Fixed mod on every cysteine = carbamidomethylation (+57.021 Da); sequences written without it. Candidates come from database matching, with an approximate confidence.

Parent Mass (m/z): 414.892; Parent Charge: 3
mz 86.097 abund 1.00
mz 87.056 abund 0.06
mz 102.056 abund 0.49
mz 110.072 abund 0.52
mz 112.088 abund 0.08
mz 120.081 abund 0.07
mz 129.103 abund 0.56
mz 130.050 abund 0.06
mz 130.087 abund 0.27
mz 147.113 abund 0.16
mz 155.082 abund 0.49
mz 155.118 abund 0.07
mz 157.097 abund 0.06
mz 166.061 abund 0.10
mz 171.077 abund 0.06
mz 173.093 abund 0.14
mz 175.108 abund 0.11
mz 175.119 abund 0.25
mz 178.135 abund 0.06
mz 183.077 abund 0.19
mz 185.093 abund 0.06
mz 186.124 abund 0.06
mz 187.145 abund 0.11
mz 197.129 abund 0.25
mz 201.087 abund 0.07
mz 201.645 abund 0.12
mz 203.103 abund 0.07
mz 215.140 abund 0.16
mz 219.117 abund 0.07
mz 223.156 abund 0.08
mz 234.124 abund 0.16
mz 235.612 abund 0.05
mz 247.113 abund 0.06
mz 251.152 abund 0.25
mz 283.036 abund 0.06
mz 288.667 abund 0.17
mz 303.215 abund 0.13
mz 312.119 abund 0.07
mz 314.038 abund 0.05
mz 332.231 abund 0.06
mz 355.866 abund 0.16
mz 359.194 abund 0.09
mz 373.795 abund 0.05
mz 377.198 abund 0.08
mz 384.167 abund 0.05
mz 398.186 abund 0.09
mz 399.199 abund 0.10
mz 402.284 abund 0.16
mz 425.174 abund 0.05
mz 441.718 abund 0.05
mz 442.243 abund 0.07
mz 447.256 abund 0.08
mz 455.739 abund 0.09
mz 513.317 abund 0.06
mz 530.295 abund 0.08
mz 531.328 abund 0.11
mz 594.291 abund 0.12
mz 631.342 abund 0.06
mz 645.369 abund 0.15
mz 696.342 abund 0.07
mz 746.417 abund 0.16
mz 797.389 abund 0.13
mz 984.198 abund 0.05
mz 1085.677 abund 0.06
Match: LHM[Oxidation]VTNEVKR, 99%
Elemental formula: C52H91N17O16S | Calculated monoisotopic mass: 1241.6550 Da | Share of listed intensity explained: 42% | Order taken from the database: none
Fragment matches: imm L/I 86.10 | imm N 87.06 | imm E 102.06 | imm H 110.07 | imm R-NH3 112.09 | y1 175.12 | y3++ 201.65 | a2 223.16 | b2 251.15 | y2 303.22 | y9+++ 377.20 | b3 398.19 | y3 402.28 | y4-H2O 513.32 | y4 531.33 | y5 645.37 | y6 746.42

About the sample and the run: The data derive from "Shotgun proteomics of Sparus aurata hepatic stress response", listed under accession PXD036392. Sample: Sparus aurata. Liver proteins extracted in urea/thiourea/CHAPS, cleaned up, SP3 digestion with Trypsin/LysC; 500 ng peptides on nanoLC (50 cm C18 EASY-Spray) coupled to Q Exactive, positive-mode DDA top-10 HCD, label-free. Experimental condition: material: liver; trial: net handling; time: 45 days. Protein cleavage by trypsin. The spectra were recorded on Q Exactive.